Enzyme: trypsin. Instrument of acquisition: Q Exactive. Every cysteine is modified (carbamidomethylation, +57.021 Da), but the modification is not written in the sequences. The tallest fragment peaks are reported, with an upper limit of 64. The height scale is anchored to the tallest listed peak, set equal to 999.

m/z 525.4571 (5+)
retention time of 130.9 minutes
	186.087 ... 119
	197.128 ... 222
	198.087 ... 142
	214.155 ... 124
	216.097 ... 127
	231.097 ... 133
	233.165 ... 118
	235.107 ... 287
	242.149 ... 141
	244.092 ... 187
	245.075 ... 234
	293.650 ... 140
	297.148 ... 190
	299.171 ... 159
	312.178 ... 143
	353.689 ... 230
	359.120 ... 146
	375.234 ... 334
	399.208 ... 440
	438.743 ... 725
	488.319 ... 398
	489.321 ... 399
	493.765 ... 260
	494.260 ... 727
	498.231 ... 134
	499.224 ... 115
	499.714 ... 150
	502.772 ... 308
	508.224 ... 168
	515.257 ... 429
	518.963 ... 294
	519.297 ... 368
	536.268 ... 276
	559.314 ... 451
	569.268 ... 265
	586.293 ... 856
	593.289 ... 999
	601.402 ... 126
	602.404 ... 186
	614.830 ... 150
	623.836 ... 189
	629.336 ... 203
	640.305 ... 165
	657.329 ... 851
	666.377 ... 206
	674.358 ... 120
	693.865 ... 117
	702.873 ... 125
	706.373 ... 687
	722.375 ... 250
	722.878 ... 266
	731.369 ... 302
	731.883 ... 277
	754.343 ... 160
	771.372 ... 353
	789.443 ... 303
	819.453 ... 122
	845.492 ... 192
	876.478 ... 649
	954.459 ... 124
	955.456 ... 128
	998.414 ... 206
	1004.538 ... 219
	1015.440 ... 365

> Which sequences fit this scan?
QRTEAANEDFGGTELQGLLGHSHR
Match probability: 0.99

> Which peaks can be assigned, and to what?
593.289 [y5]; 586.293 [b5]; 657.329 [b6]; 494.260 [y9-NH3 2+]; 438.743 [y8 2+]; 706.373 [y6]; 876.478 [y8]; 559.314 [y10 2+]; 399.208 [y3]; 515.257 [b4]; 1015.440 [b9]; 771.372 [b7]; 502.772 [y9 2+]; 536.268 [y4]; 722.878 [y14-H2O 2+ isotope]; 569.268 [b5-NH3]; 493.765 [y9-H2O 2+]; 722.375 [y14-H2O 2+]; 245.075 [internal-ED]; 353.689 [y6 2+]; 1004.538 [y9]; 998.414 [b9-NH3]; 629.336 [a6]; 297.148 [y5 2+]; 623.836 [y11 2+]; 244.092 [internal-NE]; 508.224 [b9 2+]; 640.305 [b6-NH3]; 754.343 [b7-NH3]; 299.171 [internal-LQG]; 499.714 [b9-NH3 2+]; 614.830 [y11-H2O 2+]; 359.120 [internal-NED]; 312.178 [y2]; 198.087 [internal-GGT-H2O]; 242.149 [internal-LQ]; 293.650 [b5 2+]; 498.231 [b4-NH3]; 231.097 [internal-TE]; 216.097 [internal-GGT]; 702.873 [y13 2+]; 214.155 [internal-LQ-CO]; 819.453 [y7]; 674.358 [y12 2+]; 186.087 [internal-AN]; 693.865 [y13-H2O 2+]; 499.224 [b9-H2O 2+]

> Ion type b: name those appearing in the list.
b4, b5, b6, b7 and b9.

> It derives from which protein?
Protein smoothened (smo, P91682), residues 991 to 1014.

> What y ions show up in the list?
y2, y3, y4, y5, y6, y7, y8, y9, y10, y11, y12 and y13.

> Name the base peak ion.
m/z 593.289 is y5: the last 5 residues (GHSHR), charge 1+.